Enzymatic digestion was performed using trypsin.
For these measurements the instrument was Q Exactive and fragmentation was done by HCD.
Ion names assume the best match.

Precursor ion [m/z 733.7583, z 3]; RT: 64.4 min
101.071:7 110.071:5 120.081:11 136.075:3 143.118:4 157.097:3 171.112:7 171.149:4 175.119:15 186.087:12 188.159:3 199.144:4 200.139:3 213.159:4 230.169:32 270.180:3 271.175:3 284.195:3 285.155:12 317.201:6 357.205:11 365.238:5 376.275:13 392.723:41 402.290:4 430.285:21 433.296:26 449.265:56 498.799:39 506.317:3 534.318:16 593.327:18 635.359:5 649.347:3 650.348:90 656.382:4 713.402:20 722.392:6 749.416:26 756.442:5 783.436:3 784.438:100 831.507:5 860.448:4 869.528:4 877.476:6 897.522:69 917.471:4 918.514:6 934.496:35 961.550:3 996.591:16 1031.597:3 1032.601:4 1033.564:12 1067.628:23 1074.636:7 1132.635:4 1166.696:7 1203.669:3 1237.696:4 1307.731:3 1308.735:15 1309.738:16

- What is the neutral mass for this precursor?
  2198.253 Da. Working: subtract the proton mass 1.00728 from the m/z, then multiply by 3.

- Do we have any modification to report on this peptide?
  Yes. To be listed: a TMT 6/10/11-plex tag on the N-terminus, carbamidomethylation on C16 and a TMT 6/10/11-plex tag on K18.

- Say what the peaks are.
  376.28	y1
433.30	y2
593.33	y3
650.35	y4
749.42	y5
877.48	y6
934.50	y7
1033.56	y8
1132.64	y9
1203.67	y10
317.20	b1
430.29	b2
656.38	b4
713.40	b5
784.44	b6
897.52	b7
996.59	b8
1067.63	b9
1166.70	b10
860.45	y6-17
917.47	y7-17
402.29	a2
756.44	a6
869.53	a7
143.12	int VA-28
157.10	int VG
171.11	int VA
171.15	int VV-28
186.09	int GQ
199.14	int VV
213.16	int LV
270.18	int VAV
284.20	int ALV
285.16	int VGQ
101.07	imm. Q
230.17	tag ion

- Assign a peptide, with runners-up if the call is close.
  [TMT6plex]-SIPEGALVAVVGQVGC[Carbamidomethyl]GK[TMT6plex]
Certainty: 0.99

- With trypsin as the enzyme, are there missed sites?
  There are none.

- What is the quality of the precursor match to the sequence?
  The m/z should be 733.7572 in theory, so the error is +1.5 ppm.

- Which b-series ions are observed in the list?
  b1, b2, b4, b5, b6, b7, b8, b9 and b10.